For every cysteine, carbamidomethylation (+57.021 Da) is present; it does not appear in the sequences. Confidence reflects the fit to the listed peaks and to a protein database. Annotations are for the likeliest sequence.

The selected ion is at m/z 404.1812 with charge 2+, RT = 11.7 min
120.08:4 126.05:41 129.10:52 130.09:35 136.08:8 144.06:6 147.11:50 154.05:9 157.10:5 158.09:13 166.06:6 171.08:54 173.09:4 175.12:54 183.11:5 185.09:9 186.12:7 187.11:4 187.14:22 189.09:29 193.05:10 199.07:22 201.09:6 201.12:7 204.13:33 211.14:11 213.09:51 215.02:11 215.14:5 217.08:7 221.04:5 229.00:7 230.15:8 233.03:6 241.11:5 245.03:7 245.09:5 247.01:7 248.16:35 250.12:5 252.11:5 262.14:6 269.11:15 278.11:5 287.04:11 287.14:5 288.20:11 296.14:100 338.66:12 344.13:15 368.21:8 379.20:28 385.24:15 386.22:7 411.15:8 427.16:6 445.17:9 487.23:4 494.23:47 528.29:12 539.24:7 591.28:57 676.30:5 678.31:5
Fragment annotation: y1-H2O (129.10), y1-NH3 (130.09), y1 (147.11), internal-SP-CO (157.10), internal-SP (185.09), a2 (189.09), b2-H2O (199.07), internal-PD (213.09), b2 (217.08), y2-H2O (230.15), y2 (248.16), y5-H2O++ (287.14), y5++ (296.14), internal-PDM (344.13), y3 (379.20), b4-H2O (411.15), internal-PDMT (445.17), y4 (494.23), y5 (591.28), y6 (678.31)
Shortlist:
- ESPDMTK | secure, 99%
Molecular formula: C32H54N8O14S
Precursor mass error: -0.2 ppm
Explained intensity: 54%
From protein: Nucleolysin TIAR (TIAL1, Q01085)

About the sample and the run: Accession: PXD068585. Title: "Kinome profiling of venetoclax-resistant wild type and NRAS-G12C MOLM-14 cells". Source organism: Homo sapiens. Sample details: strain: MOLM-14; material: cells; genotype: NRAS G12C; extract: multiplexed kinase inhibitor bead enrichment. For digestion, trypsin was used. These are HCD spectra acquired on Q Exactive HF.